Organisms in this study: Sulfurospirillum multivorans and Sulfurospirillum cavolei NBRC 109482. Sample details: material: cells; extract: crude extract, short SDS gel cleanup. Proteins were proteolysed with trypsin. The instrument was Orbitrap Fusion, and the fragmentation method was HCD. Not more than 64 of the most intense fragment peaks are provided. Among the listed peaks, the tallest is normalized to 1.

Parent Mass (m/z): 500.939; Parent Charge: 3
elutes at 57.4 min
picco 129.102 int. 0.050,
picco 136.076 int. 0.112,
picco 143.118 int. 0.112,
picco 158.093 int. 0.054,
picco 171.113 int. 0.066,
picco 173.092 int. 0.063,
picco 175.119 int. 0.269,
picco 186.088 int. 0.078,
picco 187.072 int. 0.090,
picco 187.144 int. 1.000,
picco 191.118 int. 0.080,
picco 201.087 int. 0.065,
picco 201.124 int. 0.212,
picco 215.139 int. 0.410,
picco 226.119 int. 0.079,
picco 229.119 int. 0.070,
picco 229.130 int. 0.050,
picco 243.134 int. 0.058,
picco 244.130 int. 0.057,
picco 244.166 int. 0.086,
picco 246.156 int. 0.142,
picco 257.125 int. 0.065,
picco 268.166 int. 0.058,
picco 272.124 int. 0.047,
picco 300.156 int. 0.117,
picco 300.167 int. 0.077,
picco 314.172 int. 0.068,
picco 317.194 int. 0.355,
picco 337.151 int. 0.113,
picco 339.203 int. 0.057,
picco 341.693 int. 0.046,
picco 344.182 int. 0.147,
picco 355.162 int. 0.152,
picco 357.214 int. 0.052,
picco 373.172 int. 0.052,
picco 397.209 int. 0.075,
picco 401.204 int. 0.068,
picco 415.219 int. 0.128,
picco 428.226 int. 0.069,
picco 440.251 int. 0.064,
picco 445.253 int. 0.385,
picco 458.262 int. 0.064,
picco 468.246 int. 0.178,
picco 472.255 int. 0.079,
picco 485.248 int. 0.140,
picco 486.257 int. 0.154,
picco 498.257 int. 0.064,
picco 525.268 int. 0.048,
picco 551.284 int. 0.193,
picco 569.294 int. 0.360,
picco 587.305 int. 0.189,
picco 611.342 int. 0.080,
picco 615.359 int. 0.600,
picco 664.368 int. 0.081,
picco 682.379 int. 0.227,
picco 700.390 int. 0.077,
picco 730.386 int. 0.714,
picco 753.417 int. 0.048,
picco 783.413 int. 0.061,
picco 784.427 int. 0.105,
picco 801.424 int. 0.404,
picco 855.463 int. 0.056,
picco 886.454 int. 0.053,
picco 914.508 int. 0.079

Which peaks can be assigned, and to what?
175.119  y1
246.156  y2
317.194  y3
445.253  y4
615.359  y6
730.386  y7
801.424  y8
914.508  y9
215.139  b2
344.182  b3
415.219  b4
486.257  b5
587.305  b6
700.390  b7
886.454  b9
158.093  y1-NH3
229.130  y2-NH3
300.167  y3-NH3
428.226  y4-NH3
485.248  y5-NH3
783.413  y8-H2O
397.209  b4-H2O
468.246  b5-H2O
569.294  b6-H2O
682.379  b7-H2O
753.417  b8-H2O
187.144  a2
458.262  a5
143.118  LG-CO internal
171.113  LG internal
173.092  AT internal
186.088  GQ internal
187.072  AD internal
201.087  EA internal
201.124  DL-CO internal
226.119  AAT-H2O internal
229.119  DL internal
243.134  LE internal
244.130  AAT internal
257.125  GQA internal
272.124  EAA internal
300.156  LAD internal
314.172  LEA internal
357.214  AATL internal
373.172  EAAT internal
401.204  TLAD internal

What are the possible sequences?
TLEAATLADLGQAAR
Certainty: 0.99

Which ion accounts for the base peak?
Ion a2 is the peak at m/z 187.144: the first 2 residues (TL), charge 1+, minus CO.

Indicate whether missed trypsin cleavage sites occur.
Zero.